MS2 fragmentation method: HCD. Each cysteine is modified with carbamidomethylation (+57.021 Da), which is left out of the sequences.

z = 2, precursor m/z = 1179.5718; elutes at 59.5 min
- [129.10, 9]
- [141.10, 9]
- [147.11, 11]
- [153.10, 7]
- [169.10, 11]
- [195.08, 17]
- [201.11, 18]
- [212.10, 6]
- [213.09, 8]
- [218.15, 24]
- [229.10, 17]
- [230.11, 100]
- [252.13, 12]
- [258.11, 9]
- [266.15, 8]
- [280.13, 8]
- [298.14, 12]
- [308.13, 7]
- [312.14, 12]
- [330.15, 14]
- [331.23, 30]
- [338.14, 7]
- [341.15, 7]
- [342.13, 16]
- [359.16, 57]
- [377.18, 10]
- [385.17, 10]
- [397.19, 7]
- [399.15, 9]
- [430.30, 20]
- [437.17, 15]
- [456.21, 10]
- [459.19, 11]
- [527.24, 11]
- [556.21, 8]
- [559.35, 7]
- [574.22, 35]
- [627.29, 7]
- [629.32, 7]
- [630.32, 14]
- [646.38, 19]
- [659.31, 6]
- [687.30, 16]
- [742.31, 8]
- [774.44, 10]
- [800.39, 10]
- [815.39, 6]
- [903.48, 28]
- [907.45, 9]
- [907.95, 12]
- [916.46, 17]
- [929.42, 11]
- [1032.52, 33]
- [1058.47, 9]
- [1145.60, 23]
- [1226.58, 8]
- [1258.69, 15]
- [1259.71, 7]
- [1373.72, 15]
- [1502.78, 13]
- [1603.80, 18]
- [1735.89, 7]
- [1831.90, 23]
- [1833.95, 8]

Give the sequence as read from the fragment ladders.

Precursor at m/z 1179.5718 and 2+, hence neutral mass 2357.129 Da.

We read the y series from the C-terminus, starting from water plus a proton (19.018):
y1 147.11: +128.09 = K
y2 218.15: +71.04 = A
y3 331.23: +113.08 = L/I
y4 430.30: +99.07 = V
y5 559.35: +129.05 = E
y6 646.38: +87.03 = S
y7 774.44: +128.06 = Q
y8 903.48: +129.04 = E
y9 1032.52: +129.04 = E
y10 1145.60: +113.08 = L/I
y11 1258.69: +113.09 = L/I
y12 1373.72: +115.03 = D
y14 1603.80: +230.08 = a gap that could be E + T
y16 1831.90: +228.10 = a gap that could be D + L/I, or E + V, or M + P, or N + N
Whole peptide (MH+) minus the last y ion: 526.24 = a stretch of undetermined residues

b fragments, read from the N-terminus, starting with one proton (1.007):
b2 230.11: +229.10 = a gap that could be Q + T
b3 359.16: +129.05 = E
b4 456.21: +97.05 = P
b5 527.24: +71.03 = A

The steps fix <229.10>EPA<228.10><230.08>DLLEEQSEVLAK, where a mass stands for residues that they leave open. Mass does not tell L from I, so L stands for either.

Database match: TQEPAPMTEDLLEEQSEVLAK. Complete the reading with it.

229.10 Da is TQ, whose residues add up to 229.106.
228.10 Da is PM, whose residues add up to 228.093.
230.08 Da is TE, whose residues add up to 230.090.
The peptide's calculated mass is 2357.131 Da.

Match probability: 99%
Fragment annotation: 147.11 = y1, 218.15 = y2, 331.23 = y3, 430.30 = y4, 559.35 = y5, 646.38 = y6, 774.44 = y7, 903.48 = y8, 1032.52 = y9, 1145.60 = y10, 1258.69 = y11, 1373.72 = y12, 1603.80 = y14, 1831.90 = y16, 916.46 = y16^2, 230.11 = b2, 359.16 = b3, 456.21 = b4, 527.24 = b5, 129.10 = y1-18, 907.45 = y16-18^2, 212.10 = b2-18, 213.09 = b2-17, 341.15 = b3-18, 342.13 = b3-17, 141.10 = internal PA-28, 169.10 = internal PA, 201.11 = internal PM-28, 229.10 = internal PM, 258.11 = internal QE, 266.15 = internal PAP, 280.13 = internal EPA-18, 298.14 = internal EPA, 312.14 = internal PMT-18, 330.15 = internal PMT, 397.19 = internal PAPM, 459.19 = internal PMTE, 574.22 = internal PMTED, 627.29 = internal PAPMTE, 687.30 = internal PMTEDL, 907.95 = y16-18^2 13C